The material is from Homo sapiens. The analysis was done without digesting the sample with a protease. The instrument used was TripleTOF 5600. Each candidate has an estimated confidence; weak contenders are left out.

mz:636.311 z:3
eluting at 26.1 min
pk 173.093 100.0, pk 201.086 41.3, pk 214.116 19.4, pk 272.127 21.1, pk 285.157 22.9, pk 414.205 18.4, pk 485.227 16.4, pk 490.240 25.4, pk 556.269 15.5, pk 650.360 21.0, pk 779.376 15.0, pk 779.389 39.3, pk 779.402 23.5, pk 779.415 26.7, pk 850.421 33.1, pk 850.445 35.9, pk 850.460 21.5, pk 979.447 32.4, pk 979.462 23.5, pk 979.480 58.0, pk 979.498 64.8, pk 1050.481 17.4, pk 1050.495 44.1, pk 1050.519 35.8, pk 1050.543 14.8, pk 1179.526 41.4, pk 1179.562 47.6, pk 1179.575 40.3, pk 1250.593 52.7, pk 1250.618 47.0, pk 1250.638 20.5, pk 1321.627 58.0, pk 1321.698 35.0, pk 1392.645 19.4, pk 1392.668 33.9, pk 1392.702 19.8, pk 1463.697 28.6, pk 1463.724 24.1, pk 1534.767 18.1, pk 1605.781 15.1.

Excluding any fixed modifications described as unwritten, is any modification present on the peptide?
The answer is no.

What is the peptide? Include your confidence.
1) LPAEPAAEAEAEAAAAAAEPG - 0.90

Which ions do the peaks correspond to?
y2 = 173.093; b7 = 650.360; b8 = 779.389; b9 = 850.421; b10 = 979.480; b11 = 1050.519; b12 = 1179.562; b13 = 1250.593; b14 = 1321.627; b15 = 1392.668; b16 = 1463.697; b17 = 1534.767; b18 = 1605.781; internal AE = 201.086; internal AAE = 272.127; internal AAAA = 285.157

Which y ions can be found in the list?
y2.